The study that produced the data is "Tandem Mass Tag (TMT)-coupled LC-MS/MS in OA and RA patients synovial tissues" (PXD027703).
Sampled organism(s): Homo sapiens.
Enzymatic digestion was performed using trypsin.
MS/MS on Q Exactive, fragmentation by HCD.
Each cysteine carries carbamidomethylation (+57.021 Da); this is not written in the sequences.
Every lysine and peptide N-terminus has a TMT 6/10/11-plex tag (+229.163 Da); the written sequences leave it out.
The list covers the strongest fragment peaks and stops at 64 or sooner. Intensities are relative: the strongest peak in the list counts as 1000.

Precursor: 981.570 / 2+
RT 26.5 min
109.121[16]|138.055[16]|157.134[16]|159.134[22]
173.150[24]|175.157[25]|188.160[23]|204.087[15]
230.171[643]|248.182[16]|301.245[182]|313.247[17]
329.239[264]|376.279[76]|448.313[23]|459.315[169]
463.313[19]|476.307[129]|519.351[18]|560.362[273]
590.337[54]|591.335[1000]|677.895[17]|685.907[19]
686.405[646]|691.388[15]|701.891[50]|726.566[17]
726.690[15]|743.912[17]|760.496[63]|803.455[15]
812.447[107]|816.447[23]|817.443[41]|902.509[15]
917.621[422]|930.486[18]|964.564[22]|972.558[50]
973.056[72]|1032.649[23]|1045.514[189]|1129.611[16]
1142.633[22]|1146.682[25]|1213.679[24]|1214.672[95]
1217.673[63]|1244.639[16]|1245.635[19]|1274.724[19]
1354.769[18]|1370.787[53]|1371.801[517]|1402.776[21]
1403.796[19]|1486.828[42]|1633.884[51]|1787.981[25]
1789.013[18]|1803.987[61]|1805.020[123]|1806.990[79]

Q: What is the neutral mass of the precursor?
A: Computed: 1961.125 Da. Method: (m/z − 1.00728) × 2.

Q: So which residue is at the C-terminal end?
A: That is lysine (K).

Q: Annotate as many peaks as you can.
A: 376.279: y1 +K | 463.313: y2 +S | 560.362: y3 +P | 917.621: y4 +K | 1032.649: y5 +D | 1146.682: y6 +N | 1371.801: y8 +PQ | 686.405: y8++ | 1486.828: y9 +D | 743.912: y9++ | 1633.884: y10 +F | 817.443: y10++ | 329.239: b1 +V | 476.307: b2 +F | 591.335: b3 +D | 816.447: b5 +PQ | 930.486: b6 +N | 1045.514: b7 +D | 1402.776: b8 +K | 701.891: b8++ | 1354.769: y8-NH3 | 677.895: y8-NH3++ | 301.245: a1 | 448.313: a2 | 972.558: precursor-H2O++ | 973.056: precursor-NH3++ | 812.447: PQNDK internal | 230.171: tag ion

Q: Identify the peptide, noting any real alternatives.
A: VFDPQNDKPSK [secure]

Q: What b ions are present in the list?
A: b1, b2, b3, b5, b6, b7 and b8.

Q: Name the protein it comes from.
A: Actin-related protein 2/3 complex subunit 3 (ARPC3, O15145), residues 148 to 158.

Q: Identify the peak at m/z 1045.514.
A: The ion at m/z 1045.514 is b7, corresponding to the first 7 residues (VFDPQND), charge 1+.